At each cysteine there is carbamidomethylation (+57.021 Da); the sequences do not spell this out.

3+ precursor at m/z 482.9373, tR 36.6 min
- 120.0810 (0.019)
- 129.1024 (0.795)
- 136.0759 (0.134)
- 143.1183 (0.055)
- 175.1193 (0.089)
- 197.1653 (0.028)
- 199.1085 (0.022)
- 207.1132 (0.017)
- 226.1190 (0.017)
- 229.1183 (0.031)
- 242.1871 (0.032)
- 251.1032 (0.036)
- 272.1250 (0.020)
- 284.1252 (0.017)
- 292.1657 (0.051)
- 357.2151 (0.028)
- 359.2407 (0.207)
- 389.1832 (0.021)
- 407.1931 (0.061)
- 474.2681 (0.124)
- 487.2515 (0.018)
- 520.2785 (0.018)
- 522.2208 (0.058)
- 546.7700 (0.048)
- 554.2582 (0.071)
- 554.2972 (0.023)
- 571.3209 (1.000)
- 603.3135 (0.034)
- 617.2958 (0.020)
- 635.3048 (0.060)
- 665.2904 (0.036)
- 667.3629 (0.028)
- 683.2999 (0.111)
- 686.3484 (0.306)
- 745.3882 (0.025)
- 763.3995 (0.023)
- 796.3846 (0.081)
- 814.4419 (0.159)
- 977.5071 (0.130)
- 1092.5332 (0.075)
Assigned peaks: y1 +R at 175.1193, y3 +AL at 359.2407, y4 +D at 474.2681, y5 +P at 571.3209, y6 +D at 686.3484, y7 +K at 814.4419, y8 +Y at 977.5071, y9 +D at 1092.5332, y9^2 at 546.7700, y10^2 +I at 603.3135, y11^2 +K at 667.3629, b2 +IK at 242.1871, y5-NH3 at 554.2972, int(ID) at 229.1183, int(PDA) at 284.1252, int(YK) at 292.1657, int(KID) at 357.2151, int(DYK) at 407.1931, int(KIDY) at 520.2785, int(DYKD) at 522.2208, immonium Y at 136.0759
Ranked matches:
  IKIDYKDPDALR (confidence 0.99)
Mods: none | Formula: C65H107N17O20 | Share of listed intensity explained: 64% | Cleavages seen: 10 of 11 | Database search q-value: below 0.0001 | Protein: Small ribosomal subunit protein bS18 (rpsR, A0A0B7GW71) | Neutral mass: 1445.790 Da

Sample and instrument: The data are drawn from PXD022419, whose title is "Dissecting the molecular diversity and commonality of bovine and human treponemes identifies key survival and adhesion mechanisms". Recorded for this sample: organism: Treponema phagedenis; material: cell pellet. Digestion: trypsin. What were the spectra measured on? Q Exactive.